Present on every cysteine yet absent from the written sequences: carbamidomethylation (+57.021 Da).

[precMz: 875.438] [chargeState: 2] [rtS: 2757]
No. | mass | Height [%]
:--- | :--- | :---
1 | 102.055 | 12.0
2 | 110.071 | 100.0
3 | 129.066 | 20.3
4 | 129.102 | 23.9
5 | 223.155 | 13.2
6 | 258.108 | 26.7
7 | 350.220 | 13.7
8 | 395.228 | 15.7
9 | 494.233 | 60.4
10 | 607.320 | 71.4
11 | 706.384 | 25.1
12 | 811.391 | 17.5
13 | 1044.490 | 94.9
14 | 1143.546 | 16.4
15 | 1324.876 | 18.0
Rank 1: GAEVHLVPWNHDFTK
Match probability: 90%
Share of listed intensity explained: 91%
Cleavages seen: 6 of 14
Source protein: Carbamoyl-phosphate synthase [ammonia], mitochondrial (CPS1, P31327)
Protein positions: 239-253
Peak labels: 102.06 is immonium E, 110.07 is immonium H, 129.07 is b2, 129.10 is y1-18, 258.11 is b3, 350.22 is int(VHL), 395.23 is y3, 494.23 is b5, 607.32 is b6, 706.38 is b7, 1044.49 is y8, 1143.55 is y9

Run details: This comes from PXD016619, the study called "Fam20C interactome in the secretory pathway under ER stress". This one is from Homo sapiens. Sample details: strain: HepG2; material: cells; genotype: FLAG-tagged Fam20C overexpression; extract: anti-FLAG immunoprecipitation, in-gel digest. Peptides were generated by digestion with trypsin. Instrument: Q Exactive; fragmentation: HCD.